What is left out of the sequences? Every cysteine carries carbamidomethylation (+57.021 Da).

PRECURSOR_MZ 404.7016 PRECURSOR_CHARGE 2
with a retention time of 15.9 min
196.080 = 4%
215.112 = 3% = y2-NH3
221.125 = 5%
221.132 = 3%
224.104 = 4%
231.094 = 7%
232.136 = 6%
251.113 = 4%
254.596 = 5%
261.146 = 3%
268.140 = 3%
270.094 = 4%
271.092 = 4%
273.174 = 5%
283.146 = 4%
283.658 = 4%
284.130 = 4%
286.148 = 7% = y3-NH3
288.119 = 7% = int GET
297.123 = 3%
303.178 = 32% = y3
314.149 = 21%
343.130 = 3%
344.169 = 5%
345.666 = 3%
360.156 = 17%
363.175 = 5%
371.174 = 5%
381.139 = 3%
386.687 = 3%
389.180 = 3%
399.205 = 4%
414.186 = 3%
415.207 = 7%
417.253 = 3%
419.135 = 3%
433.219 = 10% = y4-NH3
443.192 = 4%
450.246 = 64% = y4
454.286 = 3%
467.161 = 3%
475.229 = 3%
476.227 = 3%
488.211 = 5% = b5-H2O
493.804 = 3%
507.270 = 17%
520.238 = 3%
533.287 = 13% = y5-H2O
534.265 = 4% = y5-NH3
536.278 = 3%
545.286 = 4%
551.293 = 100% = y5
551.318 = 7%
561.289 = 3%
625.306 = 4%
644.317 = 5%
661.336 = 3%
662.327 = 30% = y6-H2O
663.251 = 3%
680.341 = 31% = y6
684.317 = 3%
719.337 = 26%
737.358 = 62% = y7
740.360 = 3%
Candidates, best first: {"AGETFAGR": 0.99}
Modifications: none
Molecular formula: C34H53N11O12
Theoretical neutral mass: 807.3875 Da
Intensity explained: 58%
Protein match: TonB-dependent outer membrane channel HutA (hutA, A0A0H3CA06)
Protein's organism: Caulobacter vibrioides

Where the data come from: Biological source: Caulobacter vibrioides NA1000. Conditions of this sample: strain: NA1000; material: whole cells. Digestion of the proteins employed trypsin. Mass spectrometer: timsTOF Pro.